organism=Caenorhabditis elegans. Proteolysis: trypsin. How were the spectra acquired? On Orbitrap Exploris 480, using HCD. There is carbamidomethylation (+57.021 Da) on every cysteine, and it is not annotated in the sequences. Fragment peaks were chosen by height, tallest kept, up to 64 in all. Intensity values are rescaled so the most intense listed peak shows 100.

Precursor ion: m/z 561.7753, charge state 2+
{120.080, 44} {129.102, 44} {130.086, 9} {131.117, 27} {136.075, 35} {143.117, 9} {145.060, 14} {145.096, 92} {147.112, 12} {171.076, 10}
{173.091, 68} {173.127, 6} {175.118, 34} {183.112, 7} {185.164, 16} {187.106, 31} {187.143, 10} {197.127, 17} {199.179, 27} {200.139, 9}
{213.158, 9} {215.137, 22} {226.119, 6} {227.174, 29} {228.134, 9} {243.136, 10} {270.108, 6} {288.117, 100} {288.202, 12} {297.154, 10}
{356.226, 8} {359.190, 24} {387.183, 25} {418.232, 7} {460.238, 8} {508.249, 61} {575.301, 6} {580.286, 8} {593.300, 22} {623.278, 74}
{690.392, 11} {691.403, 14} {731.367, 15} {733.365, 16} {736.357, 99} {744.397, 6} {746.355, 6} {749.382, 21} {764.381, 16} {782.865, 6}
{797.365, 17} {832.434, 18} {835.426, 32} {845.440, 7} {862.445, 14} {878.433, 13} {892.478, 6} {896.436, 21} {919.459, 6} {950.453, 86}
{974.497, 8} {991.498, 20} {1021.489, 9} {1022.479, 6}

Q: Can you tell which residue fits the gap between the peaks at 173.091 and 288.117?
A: Gap 115.026: aspartate (D), residue mass 115.027.

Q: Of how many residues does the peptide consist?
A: It has 10 residues.

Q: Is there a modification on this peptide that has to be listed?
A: None to report.

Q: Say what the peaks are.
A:
175.118	y1
508.249	y4
623.278	y5
736.357	y6
835.426	y7
950.453	y8
1021.489	y9
173.091	b2
288.117	b3
387.183	b4
270.108	b3-18
145.096	a2
359.190	a4
185.164	int. VI-28
213.158	int. VI
120.080	immonium F

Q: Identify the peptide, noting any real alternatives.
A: TADVIDGFER (99%)

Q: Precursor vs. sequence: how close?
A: Calculation gives m/z 561.7749, hence an error of +0.7 ppm.